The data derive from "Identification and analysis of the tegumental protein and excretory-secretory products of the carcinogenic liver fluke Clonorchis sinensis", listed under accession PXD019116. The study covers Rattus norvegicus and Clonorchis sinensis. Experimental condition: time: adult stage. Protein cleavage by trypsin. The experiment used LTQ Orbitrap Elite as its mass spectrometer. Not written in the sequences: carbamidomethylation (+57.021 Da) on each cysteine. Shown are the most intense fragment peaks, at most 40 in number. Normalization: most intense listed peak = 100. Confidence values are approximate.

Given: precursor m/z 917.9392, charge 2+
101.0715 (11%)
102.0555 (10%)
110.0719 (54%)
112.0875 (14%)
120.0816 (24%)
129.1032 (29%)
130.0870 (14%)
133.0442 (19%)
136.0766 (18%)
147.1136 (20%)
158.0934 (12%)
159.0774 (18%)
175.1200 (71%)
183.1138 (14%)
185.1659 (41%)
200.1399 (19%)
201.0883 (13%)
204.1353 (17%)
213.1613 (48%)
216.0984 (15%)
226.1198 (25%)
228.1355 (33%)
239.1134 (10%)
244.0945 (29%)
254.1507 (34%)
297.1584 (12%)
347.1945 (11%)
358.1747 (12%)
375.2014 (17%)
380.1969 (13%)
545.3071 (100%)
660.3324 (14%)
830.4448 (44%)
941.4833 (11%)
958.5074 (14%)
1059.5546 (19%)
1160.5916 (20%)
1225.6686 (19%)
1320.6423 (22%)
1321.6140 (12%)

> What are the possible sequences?
- GTLNECTTQGLDGLAER (0.99)

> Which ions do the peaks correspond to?
ion	m/z
Imm-Q	101.0715
Imm-E	102.0555
Imm-R-NH3	112.0875
Imm-C(cam)	133.0442
y(1)-NH3	158.0934
b(2)	159.0774
y(1)	175.1200
int. LN-CO	200.1399
int. AE	201.0883
int. NE-CO	216.0984
int. LN	228.1355
int. NE	244.0945
b(3)-H2O	254.1507
y(3)-NH3	358.1747
y(3)	375.2014
y(5)	545.3071
y(6)	660.3324
y(8)	830.4448
y(9)-NH3	941.4833
y(9)	958.5074
y(10)	1059.5546
y(11)	1160.5916
y(12)	1320.6423